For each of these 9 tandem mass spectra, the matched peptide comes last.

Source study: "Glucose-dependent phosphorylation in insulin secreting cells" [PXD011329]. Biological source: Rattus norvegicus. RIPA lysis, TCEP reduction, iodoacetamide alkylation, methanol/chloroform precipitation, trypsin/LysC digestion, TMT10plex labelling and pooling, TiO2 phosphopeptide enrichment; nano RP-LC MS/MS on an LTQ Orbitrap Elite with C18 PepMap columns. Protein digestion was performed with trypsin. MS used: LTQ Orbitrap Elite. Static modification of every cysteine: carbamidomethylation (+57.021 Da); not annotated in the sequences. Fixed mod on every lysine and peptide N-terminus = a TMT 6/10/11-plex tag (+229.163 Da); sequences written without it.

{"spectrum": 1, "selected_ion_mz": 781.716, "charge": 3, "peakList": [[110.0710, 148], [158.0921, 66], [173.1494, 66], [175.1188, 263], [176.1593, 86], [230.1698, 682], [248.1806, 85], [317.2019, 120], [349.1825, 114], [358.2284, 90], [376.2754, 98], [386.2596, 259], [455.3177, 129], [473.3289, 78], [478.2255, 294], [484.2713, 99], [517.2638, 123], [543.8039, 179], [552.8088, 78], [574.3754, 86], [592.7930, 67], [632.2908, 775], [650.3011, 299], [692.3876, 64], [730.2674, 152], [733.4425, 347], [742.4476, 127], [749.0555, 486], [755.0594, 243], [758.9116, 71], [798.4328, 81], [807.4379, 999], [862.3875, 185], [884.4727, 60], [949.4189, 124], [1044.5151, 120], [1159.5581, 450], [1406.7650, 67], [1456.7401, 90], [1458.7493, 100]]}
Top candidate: SMS[+79.9663]DPKPLSPTADESSR (confidence 90%); alternatively S[+79.9663]MSDPKPLSPTADESSR (confidence 5%)
Theoretical neutral mass: 2342.1231 Da | Protein's organism: Rattus norvegicus | Precursor neutral mass: 2342.126 Da
Interpreted peaks under the best match: y1-NH3 158.0921 | y1 175.1188 | whole tag 230.1698 | b1 317.2019 | y3 349.1825 | PK internal 455.3177 | y4 478.2255 | b3-H3PO4 517.2638 | b6-H3PO4++ 543.8039 | b6++ 592.7930 | b4-H3PO4 632.2908 | b9-H3PO4++ 692.3876 | b4 730.2674 | prec-H3PO4+++ 749.0555 | y12++ 758.9116 | y13-H2O++ 798.4328 | y13++ 807.4379 | y8 862.3875 | b13-H3PO4++ 884.4727 | y9 949.4189 | y11 1159.5581

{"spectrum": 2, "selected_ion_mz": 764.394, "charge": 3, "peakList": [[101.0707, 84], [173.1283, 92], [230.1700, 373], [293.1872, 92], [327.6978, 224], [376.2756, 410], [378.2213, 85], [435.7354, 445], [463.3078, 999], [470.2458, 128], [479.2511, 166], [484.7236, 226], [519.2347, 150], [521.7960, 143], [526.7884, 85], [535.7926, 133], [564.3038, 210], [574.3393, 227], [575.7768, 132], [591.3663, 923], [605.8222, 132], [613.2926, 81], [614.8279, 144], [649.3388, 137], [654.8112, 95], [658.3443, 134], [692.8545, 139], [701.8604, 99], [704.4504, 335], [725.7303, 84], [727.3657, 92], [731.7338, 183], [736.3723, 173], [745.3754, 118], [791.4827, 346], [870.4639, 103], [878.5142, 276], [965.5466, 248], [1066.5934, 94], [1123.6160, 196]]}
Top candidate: RAQS[+79.9663]TDSLGTSSSLQSK (confidence 95%)
Theoretical neutral mass: 2290.1572 Da | Protein's organism: Rattus norvegicus | Precursor neutral mass: 2290.160 Da
Interpreted peaks: imm. Q 101.0707 | whole tag 230.1700 | b3++ 293.1872 | b4-H3PO4++ 327.6978 | y1 376.2756 | b5-H3PO4++ 378.2213 | b6-H3PO4++ 435.7354 | y2 463.3078 | b7-H3PO4++ 479.2511 | b6++ 484.7236 | b7-H2O++ 519.2347 | b8-H3PO4++ 535.7926 | b9-H3PO4++ 564.3038 | y3-NH3 574.3393 | b8-H2O++ 575.7768 | y3 591.3663 | b9++ 613.2926 | b10-H3PO4++ 614.8279 | b10-H2O++ 654.8112 | b11-H3PO4++ 658.3443 | b12-H3PO4++ 701.8604 | y4 704.4504 | prec-H3PO4+++ 731.7338 | b13-H3PO4++ 745.3754 | y5 791.4827 | b6-H3PO4 870.4639 | y6 878.5142 | y7 965.5466 | y8 1066.5934 | y9 1123.6160

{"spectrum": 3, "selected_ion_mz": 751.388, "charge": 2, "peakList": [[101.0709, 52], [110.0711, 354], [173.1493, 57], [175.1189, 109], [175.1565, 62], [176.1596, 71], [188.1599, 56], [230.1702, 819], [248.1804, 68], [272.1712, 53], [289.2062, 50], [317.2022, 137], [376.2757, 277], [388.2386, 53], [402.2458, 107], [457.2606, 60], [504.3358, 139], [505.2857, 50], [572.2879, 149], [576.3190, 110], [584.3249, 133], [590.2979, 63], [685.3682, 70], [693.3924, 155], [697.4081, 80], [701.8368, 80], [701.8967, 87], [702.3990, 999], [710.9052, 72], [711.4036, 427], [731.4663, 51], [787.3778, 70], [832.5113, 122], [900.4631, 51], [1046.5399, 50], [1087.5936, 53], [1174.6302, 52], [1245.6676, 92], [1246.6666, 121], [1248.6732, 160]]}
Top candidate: SAS[+79.9663]DTNLQK (confidence 95%)
Theoretical neutral mass: 1500.7591 Da | Protein's organism: Rattus norvegicus | Precursor neutral mass: 1500.761 Da
Interpreted peaks: imm. Q 101.0709 | whole tag 230.1702 | a1 289.2062 | b1 317.2022 | y1 376.2757 | b2 388.2386 | b3-H3PO4 457.2606 | y2 504.3358 | b4-H3PO4 572.2879 | prec-H3PO4++ 702.3990 | y4 731.4663 | b6-H3PO4 787.3778 | y5 832.5113 | b7-H3PO4 900.4631 | y8-H3PO4 1087.5936

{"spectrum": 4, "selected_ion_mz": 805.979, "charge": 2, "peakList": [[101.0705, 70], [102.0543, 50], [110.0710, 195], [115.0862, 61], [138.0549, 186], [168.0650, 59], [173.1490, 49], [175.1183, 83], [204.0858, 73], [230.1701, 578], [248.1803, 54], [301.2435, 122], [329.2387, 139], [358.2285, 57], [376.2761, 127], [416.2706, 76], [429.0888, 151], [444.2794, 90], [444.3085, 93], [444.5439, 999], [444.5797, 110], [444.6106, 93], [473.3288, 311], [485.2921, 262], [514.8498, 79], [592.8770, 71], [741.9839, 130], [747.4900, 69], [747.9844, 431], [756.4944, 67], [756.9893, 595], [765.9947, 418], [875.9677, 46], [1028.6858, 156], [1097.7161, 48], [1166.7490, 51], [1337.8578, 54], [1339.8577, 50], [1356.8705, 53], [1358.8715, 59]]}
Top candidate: VSS[+79.9663]PTKPK (confidence 99%)
Theoretical neutral mass: 1609.9413 Da | Protein's organism: Rattus norvegicus | Precursor neutral mass: 1609.943 Da
Interpreted peaks: whole tag 230.1701 | a1 301.2435 | b1 329.2387 | y1 376.2761 | b2 416.2706 | y2 473.3288 | b3-H3PO4 485.2921 | y5++ 514.8498 | y7-H3PO4++ 592.8770 | prec-H3PO4++ 756.9893 | y5 1028.6858 | y6-H3PO4 1097.7161

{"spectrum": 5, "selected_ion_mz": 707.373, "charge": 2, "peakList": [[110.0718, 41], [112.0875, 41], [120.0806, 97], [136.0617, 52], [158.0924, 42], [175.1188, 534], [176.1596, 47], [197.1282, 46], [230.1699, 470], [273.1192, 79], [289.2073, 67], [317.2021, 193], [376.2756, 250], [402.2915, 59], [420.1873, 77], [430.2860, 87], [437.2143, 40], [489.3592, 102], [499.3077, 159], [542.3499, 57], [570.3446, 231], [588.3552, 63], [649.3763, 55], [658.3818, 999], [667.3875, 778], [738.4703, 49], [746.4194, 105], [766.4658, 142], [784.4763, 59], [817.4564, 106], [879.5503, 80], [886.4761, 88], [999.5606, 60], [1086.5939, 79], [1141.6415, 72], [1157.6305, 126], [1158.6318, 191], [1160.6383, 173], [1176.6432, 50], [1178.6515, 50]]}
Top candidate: SIS[+79.9663]APVIFDR (confidence 99%)
Theoretical neutral mass: 1412.7268 Da | Precursor neutral mass: 1412.731 Da
Interpreted peaks: imm. R-NH3 112.0875 | imm. F 120.0806 | y1-NH3 158.0924 | y1 175.1188 | PV internal 197.1282 | whole tag 230.1699 | y2-NH3 273.1192 | a1 289.2073 | b1 317.2021 | a2 402.2915 | y3-NH3 420.1873 | b2 430.2860 | y3 437.2143 | b3-H3PO4 499.3077 | b4-H3PO4 570.3446 | prec-H3PO4++ 658.3818 | y6 746.4194 | b6-H3PO4 766.4658 | y7 817.4564 | b7-H3PO4 879.5503 | y8-H3PO4 886.4761 | y9-H3PO4 999.5606 | b9-H3PO4 1141.6415

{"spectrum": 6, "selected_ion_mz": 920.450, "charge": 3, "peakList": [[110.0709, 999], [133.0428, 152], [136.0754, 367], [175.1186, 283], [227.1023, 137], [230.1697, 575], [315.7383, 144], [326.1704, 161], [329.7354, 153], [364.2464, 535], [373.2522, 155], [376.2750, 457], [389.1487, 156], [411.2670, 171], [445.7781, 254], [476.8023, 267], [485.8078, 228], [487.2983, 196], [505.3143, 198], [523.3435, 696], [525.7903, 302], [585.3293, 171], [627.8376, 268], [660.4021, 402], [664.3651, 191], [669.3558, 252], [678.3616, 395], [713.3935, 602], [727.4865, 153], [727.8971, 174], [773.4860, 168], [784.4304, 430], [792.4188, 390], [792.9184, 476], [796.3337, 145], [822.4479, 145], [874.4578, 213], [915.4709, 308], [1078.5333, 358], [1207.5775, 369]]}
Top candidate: KAYS[+79.9663]FCGTVEYMAPEVVNR (confidence 99%)
Theoretical neutral mass: 2758.3266 Da | Precursor neutral mass: 2758.328 Da
Interpreted peaks: imm. C(cam) 133.0428 | imm. Y 136.0754 | y1 175.1186 | whole tag 230.1697 | PEV internal 326.1704 | b2++ 329.7354 | b3++ 411.2670 | b4-H3PO4++ 445.7781 | y4 487.2983 | b7-H3PO4++ 627.8376 | b8-H3PO4++ 678.3616 | y6 713.3935 | b9-H3PO4++ 727.8971 | y7 784.4304 | b10-H3PO4++ 792.4188 | b10-H3PO4++ 13C 792.9184 | y8 915.4709 | y9 1078.5333 | y10 1207.5775

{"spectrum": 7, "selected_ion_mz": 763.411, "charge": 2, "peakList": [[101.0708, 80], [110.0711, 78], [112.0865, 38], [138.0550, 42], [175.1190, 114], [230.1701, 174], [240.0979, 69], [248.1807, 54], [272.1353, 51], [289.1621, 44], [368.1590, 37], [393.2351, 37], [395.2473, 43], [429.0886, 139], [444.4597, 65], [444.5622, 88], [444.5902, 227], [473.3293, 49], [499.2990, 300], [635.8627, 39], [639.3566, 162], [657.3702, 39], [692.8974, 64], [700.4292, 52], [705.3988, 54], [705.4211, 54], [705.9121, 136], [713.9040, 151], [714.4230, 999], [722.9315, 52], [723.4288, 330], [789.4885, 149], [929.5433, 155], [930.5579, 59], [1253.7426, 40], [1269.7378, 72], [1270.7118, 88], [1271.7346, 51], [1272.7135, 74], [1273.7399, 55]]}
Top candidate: SKDAS[+79.9663]PINR (confidence 99%)
Theoretical neutral mass: 1524.8067 Da | Precursor neutral mass: 1524.807 Da
Interpreted peaks: imm. R-NH3 112.0865 | y1 175.1190 | whole tag 230.1701 | y2-NH3 272.1353 | y2 289.1621 | y4 499.2990 | y6-H3PO4 639.3566 | prec-H3PO4++ 714.4230 | b3 789.4885 | b5-H3PO4 929.5433 | b8-H3PO4 1253.7426

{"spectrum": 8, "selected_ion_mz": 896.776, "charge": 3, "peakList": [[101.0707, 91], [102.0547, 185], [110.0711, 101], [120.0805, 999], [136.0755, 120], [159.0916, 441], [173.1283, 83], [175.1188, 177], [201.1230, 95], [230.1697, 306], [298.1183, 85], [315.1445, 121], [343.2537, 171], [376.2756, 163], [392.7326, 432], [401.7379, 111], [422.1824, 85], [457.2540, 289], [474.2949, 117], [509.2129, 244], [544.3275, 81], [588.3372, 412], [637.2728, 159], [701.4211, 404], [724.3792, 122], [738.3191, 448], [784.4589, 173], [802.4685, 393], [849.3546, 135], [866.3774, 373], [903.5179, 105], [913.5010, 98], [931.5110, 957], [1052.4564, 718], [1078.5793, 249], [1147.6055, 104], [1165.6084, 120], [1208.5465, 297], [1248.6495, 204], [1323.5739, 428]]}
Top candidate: IMNLTEFSTVDGVWQTQSCSR (confidence 99%)
Theoretical neutral mass: 2687.2886 Da | Protein's organism: Rattus norvegicus | Precursor neutral mass: 2687.306 Da
Interpreted peaks: imm. Q 101.0707 | imm. E 102.0547 | imm. F 120.0805 | imm. W 159.0916 | TV-CO internal 173.1283 | y1 175.1188 | TV internal 201.1230 | whole tag 230.1697 | WQ internal 315.1445 | b1 343.2537 | y3 422.1824 | b2 474.2949 | y4 509.2129 | b3 588.3372 | y5 637.2728 | b4 701.4211 | y6 738.3191 | b5-H2O 784.4589 | b5 802.4685 | y7-NH3 849.3546 | y7 866.3774 | a6 903.5179 | b6-H2O 913.5010 | b6 931.5110 | y8 1052.4564 | b7 1078.5793 | b8-H2O 1147.6055 | b8 1165.6084 | y10 1208.5465 | b9-H2O 1248.6495 | y11 1323.5739

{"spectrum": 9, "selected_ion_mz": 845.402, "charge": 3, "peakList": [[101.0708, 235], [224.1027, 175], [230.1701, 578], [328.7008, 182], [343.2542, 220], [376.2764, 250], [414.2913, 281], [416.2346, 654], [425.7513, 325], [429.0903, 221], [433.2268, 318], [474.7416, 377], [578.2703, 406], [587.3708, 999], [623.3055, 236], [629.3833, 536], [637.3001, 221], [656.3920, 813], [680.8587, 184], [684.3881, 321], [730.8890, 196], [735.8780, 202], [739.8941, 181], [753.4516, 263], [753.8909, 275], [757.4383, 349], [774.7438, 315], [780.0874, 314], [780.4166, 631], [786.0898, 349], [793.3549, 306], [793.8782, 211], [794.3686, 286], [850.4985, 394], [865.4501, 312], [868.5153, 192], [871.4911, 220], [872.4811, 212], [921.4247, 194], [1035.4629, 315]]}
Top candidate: ADHRSS[+79.9663]PNVANQPPS[+79.9663]PGGK (confidence 85%); alternatively ADHRS[+79.9663]SPNVANQPPS[+79.9663]PGGK (confidence 15%)
Theoretical neutral mass: 2533.1882 Da | Protein's organism: Rattus norvegicus | Precursor neutral mass: 2533.184 Da
Interpreted peaks under the best match: imm. Q 101.0708 | whole tag 230.1701 | y5-H3PO4++ 328.7008 | y1 376.2764 | b2 416.2346 | y7-H3PO4++ 425.7513 | b6-H3PO4++ 433.2268 | y7++ 474.7416 | y4 587.3708 | b9++ 637.3001 | y5-H3PO4 656.3920 | y6-H3PO4 753.4516 | y7-H3PO4 850.4985 | b6-H3PO4 865.4501